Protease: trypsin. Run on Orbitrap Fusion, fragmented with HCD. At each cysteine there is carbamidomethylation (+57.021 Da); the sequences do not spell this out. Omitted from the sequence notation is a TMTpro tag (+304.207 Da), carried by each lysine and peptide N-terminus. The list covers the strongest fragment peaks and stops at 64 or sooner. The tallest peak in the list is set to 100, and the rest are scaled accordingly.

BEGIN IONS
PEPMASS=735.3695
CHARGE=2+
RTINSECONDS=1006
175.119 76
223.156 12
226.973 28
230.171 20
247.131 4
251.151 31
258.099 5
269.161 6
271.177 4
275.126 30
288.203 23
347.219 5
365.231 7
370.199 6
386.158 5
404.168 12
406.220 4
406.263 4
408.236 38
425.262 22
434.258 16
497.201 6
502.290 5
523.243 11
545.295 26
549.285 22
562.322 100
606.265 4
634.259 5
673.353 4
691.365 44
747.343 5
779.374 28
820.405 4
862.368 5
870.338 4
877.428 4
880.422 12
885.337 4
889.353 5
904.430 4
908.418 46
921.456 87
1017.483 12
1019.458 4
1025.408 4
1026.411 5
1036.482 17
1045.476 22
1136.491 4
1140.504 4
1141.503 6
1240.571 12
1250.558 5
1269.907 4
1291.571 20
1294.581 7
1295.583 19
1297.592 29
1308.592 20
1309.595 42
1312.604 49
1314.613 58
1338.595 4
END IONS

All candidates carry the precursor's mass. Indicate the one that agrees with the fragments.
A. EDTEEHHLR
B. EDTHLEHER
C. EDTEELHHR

Candidate A, EDTEEHHLR. Matched b and y ions: 14 for A, 6 for B and 10 for C.

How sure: very high
Peak identities:
175.119	y1+
223.156	HL-CO internal
247.131	HH-CO internal
251.151	HL internal
271.177	y2-NH3+
275.126	HH internal
288.203	y2+
386.158	EHH-H2O internal
404.168	EHH internal
406.263	a1+
408.236	y3-NH3+
425.262	y3+
434.258	b1+
497.201	TEEH internal
523.243	b6++
545.295	y4-NH3+
549.285	b2+
562.322	y4+
673.353	y5-H2O+
691.365	y5+
779.374	b4+
820.405	y6+
880.422	a5+
904.430	y7-NH3+
908.418	b5+
921.456	y7+
1017.483	a6+
1019.458	y8-NH3+
1036.482	y8+
1045.476	b6+